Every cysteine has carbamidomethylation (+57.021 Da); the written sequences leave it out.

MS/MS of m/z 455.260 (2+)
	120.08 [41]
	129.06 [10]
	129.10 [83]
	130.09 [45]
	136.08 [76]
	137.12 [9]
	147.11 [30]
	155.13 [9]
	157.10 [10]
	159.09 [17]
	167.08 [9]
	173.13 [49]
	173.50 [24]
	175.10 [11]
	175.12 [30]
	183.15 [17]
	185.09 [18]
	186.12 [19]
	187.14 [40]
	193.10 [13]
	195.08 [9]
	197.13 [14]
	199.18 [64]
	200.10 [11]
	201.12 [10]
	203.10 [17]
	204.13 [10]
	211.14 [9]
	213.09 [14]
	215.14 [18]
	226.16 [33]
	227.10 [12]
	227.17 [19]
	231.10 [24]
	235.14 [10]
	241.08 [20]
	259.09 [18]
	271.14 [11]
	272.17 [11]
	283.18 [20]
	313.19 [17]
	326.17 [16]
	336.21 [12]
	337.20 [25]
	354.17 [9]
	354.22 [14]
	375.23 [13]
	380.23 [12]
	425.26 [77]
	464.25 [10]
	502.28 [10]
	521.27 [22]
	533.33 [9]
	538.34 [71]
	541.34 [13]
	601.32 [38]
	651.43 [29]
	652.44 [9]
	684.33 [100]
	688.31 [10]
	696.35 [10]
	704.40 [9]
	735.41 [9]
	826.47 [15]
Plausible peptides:
1) EEILAQAK(+8.01) (confidence 0.99)
Mods: a heavy SILAC label on K8
Share of listed intensity explained: 24%
Bond coverage: 5 of 7
Taxon: Homo sapiens
Residues whose order the peaks leave open: Q6-A7
Annotation:
* 155.13 = y1
* 354.22 = y3
* 425.26 = y4
* 538.34 = y5
* 651.43 = y6
* 259.09 = b2
* 137.12 = y1-H2O
* 336.21 = y3-H2O
* 337.20 = y3-NH3
* 241.08 = b2-H2O
* 354.17 = b3-H2O
* 231.10 = a2
* 271.14 = int AQA
* 313.19 = int LAQ
* 652.44 = y6 M+1

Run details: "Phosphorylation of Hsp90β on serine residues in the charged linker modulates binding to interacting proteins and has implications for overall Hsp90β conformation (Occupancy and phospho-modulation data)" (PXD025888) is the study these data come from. Origin (species): Homo sapiens. The instrument used was Orbitrap Fusion.